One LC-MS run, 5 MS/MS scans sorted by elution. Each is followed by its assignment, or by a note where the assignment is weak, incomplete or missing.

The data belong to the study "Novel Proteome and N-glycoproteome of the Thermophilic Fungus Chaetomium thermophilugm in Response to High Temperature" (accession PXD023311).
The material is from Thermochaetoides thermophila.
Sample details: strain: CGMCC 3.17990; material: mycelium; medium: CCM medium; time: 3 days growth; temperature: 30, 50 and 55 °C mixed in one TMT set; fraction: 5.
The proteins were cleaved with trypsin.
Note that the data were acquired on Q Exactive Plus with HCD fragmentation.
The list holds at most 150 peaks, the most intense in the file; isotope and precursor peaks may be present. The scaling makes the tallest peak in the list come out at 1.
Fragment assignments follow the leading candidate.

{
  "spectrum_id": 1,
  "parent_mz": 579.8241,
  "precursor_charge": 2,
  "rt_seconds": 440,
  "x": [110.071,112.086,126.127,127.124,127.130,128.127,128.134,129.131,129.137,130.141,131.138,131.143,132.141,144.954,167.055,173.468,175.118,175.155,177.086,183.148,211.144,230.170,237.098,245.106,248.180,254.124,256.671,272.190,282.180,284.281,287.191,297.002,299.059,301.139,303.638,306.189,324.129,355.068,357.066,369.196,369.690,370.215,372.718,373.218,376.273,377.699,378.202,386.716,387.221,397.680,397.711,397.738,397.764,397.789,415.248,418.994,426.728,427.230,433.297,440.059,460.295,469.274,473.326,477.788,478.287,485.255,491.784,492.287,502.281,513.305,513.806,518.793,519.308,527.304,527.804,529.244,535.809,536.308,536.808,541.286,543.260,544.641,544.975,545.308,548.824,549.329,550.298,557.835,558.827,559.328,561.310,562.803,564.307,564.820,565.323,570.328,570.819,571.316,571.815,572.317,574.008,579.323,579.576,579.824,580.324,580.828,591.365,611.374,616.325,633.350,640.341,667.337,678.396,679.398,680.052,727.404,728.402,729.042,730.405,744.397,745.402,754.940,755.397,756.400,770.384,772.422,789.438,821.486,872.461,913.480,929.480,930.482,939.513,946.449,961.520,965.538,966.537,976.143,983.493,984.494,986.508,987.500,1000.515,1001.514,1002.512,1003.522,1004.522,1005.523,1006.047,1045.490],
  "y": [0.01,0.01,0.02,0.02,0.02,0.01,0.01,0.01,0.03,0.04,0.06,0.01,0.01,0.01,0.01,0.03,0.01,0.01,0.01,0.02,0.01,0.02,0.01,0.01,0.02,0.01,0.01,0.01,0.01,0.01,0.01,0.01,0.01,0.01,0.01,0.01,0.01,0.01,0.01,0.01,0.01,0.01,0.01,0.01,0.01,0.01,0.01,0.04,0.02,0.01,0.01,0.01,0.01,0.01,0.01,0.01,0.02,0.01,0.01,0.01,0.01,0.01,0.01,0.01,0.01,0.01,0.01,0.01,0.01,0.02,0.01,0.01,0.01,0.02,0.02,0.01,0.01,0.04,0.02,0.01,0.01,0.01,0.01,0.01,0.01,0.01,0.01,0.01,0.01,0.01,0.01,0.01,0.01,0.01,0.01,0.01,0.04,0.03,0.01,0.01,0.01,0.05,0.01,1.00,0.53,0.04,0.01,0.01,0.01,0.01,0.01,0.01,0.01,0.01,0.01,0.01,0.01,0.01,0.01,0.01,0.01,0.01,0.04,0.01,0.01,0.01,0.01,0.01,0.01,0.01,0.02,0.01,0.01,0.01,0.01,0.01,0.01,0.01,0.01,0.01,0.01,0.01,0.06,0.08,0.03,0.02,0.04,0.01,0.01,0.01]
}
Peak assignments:
112.086: imm R-17
126.127: reporter ion
127.124: reporter ion
127.130: reporter ion
128.127: reporter ion
128.134: reporter ion
129.131: reporter ion
129.137: reporter ion
130.141: reporter ion
131.138: reporter ion
131.143: reporter ion
132.141: reporter ion isotope
177.086: y2
230.170: tag ion
282.180: int(PIA)
287.191: b1
378.202: b5-17^2+
386.716: b5^2+
387.221: b5^2+ isotope
415.248: b2
426.728: b6-17^2+
427.230: b6-17^2+ isotope
485.255: b3-17
491.784: b7^2+
492.287: b7^2+ isotope
502.281: b3
518.793: b8-17^2+
527.304: b8^2+
527.804: b8^2+ isotope
570.819: prec-18^2+
571.316: prec-18^2+ isotope
571.815: prec-18^2+ 2nd isotope
572.317: prec-18^2+ 3rd isotope
579.824: prec^2+
580.324: prec^2+ isotope
580.828: prec^2+ 2nd isotope
616.325: b4
640.341: y6-17
744.397: y7
745.402: y7 isotope
755.397: b5-17
756.400: b5-17 isotope
772.422: b5
872.461: y8
965.538: b7-17
966.537: b7-17 isotope
Proposed sequence: [TMT6plex]-GQSNRPIAS
Match probability: 0.85

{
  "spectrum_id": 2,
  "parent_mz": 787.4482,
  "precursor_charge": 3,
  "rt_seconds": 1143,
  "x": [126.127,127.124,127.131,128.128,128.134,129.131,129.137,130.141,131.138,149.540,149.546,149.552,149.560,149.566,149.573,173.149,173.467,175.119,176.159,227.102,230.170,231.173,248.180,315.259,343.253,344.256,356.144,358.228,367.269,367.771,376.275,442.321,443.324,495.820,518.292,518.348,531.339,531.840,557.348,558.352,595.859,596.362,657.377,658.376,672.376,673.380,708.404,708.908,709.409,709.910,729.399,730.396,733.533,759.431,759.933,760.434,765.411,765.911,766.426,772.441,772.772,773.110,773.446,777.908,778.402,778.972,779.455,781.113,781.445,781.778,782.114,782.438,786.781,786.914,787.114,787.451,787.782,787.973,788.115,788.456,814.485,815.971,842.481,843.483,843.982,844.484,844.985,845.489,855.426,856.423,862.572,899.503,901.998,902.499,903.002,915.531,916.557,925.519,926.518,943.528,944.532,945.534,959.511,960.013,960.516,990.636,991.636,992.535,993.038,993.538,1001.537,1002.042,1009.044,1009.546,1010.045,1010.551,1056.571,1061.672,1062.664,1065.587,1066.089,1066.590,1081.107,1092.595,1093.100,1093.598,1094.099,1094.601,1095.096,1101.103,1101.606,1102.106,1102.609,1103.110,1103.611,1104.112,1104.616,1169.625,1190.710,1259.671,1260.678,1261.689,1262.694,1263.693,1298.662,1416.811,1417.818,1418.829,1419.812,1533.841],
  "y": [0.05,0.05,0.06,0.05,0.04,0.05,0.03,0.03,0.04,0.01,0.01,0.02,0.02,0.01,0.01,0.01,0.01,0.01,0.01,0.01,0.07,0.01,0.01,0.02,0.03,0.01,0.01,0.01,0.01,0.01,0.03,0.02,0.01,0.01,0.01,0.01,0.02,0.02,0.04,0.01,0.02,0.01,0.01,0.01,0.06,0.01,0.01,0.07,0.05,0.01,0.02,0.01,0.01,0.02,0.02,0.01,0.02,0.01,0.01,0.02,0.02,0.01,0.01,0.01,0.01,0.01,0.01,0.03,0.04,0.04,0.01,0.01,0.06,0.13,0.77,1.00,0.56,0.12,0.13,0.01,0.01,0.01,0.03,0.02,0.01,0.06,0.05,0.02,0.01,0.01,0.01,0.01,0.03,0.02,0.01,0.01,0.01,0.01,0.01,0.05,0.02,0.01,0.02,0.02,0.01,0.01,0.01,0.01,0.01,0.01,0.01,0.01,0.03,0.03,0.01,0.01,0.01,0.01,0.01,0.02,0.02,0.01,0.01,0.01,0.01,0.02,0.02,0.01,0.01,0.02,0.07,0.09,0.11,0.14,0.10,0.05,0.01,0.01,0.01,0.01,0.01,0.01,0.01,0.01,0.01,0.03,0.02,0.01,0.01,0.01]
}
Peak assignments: none
Proposed sequence: no peptide assigned

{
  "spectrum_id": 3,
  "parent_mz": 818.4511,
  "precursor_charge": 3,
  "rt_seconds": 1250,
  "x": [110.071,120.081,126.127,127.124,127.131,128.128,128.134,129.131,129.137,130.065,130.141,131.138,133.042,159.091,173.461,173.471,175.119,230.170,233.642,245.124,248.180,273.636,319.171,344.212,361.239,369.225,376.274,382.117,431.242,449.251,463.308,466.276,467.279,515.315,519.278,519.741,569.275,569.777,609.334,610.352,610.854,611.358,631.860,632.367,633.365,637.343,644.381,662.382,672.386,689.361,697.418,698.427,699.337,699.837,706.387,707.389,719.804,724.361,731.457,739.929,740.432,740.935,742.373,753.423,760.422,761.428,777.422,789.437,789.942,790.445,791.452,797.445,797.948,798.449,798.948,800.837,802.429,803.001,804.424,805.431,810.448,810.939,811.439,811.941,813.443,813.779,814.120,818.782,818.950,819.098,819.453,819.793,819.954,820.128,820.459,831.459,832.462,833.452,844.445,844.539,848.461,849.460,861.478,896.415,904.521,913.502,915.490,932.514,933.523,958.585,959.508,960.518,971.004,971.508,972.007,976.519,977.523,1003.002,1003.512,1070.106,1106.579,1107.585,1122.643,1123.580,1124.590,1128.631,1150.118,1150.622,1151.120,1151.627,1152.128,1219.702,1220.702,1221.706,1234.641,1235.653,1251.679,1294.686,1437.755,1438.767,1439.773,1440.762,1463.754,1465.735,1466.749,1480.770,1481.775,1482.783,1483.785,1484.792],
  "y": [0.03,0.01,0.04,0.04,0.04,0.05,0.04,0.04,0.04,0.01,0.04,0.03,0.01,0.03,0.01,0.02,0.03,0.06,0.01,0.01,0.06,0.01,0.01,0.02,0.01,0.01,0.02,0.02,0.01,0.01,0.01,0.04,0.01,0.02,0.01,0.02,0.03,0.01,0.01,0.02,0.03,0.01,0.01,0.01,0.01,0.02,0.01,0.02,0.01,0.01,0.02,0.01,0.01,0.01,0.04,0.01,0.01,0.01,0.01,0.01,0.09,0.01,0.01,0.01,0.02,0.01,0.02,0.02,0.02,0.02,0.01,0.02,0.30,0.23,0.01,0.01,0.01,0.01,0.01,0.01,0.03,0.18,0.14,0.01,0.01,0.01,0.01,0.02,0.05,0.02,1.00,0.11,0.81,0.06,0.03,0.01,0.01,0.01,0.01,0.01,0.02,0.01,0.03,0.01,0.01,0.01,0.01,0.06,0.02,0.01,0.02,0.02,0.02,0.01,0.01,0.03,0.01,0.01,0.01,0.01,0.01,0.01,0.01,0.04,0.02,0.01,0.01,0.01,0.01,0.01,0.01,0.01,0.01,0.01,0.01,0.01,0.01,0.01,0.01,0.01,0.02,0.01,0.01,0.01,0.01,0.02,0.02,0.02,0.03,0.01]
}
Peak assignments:
110.071: imm H
120.081: imm F
126.127: reporter ion
127.124: reporter ion
127.131: reporter ion
128.128: reporter ion
128.134: reporter ion
129.131: reporter ion
129.137: reporter ion
130.141: reporter ion
131.138: reporter ion
230.170: tag ion
376.274: y1
463.308: y2
519.278: b3
610.352: y9^2+
632.367: b4
633.365: b4 isotope
697.418: y4
698.427: y4 isotope
760.422: b5
761.428: b5 isotope
813.443: b6-18
831.459: b6
959.508: b7
960.518: b7 isotope
1106.579: b8
1107.585: b8 isotope
1122.643: y8
1219.702: y9
1220.702: y9 isotope
1221.706: y9 2nd isotope
1234.641: b9
1235.653: b9 isotope
Proposed sequence: [TMT6plex]-GTMIQAQFQPPITNPHSK[TMT6plex]
Match probability: 0.90

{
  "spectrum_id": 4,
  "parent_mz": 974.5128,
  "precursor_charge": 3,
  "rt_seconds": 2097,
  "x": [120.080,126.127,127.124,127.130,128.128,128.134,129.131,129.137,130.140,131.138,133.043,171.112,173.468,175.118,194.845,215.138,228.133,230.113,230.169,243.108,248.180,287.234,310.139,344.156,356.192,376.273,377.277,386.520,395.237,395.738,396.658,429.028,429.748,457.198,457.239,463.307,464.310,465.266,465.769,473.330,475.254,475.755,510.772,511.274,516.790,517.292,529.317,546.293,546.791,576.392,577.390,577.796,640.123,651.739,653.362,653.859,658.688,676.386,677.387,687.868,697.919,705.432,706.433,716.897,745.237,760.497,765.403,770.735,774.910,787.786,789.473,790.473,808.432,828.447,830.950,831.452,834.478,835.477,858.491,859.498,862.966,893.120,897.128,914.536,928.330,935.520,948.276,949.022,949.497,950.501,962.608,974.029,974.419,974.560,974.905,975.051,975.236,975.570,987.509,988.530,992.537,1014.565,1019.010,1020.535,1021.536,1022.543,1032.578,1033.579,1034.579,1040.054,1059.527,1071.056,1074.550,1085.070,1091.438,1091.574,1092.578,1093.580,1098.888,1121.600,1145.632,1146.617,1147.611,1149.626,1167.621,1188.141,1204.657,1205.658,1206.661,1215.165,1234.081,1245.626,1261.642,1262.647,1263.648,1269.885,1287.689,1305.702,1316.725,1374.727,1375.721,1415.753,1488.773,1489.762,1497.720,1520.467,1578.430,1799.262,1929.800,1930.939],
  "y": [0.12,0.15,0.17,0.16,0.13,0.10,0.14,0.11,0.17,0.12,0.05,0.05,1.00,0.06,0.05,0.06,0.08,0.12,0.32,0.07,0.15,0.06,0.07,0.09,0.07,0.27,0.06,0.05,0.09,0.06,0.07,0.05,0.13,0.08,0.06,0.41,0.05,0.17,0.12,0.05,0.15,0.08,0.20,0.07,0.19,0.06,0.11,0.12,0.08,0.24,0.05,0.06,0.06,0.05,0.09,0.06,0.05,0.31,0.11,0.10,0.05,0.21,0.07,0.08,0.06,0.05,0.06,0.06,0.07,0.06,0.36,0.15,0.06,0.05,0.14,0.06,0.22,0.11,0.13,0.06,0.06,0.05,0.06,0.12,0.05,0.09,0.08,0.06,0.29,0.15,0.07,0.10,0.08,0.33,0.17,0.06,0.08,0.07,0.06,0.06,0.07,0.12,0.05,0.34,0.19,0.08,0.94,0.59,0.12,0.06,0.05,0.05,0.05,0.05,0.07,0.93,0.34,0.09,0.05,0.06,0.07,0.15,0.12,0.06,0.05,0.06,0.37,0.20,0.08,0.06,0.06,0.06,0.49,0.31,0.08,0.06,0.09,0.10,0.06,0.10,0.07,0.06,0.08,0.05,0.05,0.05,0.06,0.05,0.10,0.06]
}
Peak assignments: none
Proposed sequence: unidentified

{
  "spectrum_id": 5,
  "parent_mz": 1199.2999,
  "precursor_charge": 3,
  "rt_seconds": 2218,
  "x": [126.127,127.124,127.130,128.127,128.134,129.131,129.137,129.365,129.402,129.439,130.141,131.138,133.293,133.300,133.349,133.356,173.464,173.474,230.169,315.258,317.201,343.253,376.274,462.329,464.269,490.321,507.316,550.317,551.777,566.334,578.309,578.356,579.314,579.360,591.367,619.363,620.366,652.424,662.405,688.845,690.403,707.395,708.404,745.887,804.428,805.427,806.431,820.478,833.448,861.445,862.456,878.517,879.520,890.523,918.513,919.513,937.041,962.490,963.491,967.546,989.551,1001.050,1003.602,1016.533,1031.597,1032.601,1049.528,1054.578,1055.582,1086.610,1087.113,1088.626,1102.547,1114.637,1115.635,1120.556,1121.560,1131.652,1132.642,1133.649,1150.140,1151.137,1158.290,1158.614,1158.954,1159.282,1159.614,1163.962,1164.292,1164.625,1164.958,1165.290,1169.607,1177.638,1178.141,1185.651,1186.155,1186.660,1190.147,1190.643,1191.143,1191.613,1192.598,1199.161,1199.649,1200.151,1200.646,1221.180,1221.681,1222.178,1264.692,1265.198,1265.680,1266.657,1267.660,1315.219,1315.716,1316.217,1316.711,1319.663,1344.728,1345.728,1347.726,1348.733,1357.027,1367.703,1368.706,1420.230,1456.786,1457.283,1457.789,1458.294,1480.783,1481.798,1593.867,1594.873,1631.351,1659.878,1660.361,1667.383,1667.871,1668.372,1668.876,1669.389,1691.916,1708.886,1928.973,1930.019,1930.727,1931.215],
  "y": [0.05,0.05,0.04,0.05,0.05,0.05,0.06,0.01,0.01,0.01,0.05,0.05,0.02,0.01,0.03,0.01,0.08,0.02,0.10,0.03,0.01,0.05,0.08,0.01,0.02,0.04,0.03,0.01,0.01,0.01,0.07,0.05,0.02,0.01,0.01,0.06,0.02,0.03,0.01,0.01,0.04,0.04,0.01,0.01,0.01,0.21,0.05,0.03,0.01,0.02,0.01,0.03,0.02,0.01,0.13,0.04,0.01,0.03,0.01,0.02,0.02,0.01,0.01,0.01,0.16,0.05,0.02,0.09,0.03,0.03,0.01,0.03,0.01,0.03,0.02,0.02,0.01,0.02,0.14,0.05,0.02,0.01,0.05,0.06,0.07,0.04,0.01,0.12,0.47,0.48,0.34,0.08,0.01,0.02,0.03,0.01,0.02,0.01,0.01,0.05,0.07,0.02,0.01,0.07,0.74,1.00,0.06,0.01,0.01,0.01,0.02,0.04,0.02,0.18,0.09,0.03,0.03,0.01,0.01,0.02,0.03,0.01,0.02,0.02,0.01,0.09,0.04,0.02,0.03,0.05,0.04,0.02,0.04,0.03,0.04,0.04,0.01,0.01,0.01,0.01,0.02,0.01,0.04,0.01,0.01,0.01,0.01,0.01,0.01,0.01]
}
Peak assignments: none
Proposed sequence: not identified
Part of the spectrum fits: [TMT6plex]-LFEADLLTPDSFLEAMK[TMT6plex], charge 2, m/z 1199.64; its peaks: y1 376.274, b2 490.321, y2 507.316, y3 578.356, b3 619.363, b4 690.403, y4 707.395, b5 805.427, y5 820.478, b6 918.513, y6 967.546, b7 1031.597, y7 1054.578, b8 1132.642, y8 1169.607, y9 1266.657, b10 1344.728, y10 1367.703, y11 1480.783, y12 1593.867, b13 1691.916